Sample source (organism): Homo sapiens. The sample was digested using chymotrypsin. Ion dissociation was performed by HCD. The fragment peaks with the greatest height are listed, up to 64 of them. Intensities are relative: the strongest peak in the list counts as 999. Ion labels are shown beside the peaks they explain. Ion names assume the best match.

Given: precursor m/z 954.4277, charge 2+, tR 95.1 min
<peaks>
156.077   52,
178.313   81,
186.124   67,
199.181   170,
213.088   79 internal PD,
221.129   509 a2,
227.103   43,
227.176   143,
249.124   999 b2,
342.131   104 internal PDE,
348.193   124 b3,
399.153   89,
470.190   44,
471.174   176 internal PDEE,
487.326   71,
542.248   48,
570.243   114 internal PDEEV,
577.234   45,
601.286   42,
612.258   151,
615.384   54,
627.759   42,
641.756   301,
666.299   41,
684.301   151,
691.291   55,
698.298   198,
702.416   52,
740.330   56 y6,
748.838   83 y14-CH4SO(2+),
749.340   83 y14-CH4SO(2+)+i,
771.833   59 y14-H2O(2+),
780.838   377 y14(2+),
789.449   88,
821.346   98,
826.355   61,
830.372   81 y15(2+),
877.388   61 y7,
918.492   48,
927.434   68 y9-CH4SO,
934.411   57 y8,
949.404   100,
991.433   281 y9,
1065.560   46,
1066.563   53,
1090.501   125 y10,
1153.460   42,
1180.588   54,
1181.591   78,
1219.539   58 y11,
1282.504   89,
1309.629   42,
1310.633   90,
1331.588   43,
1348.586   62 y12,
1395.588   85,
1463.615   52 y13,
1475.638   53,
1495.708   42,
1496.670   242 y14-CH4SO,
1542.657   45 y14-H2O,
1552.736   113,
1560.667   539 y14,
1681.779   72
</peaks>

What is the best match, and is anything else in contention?
  TFVPDEEVGGHQGM[+15.9949]ELF, probability 99%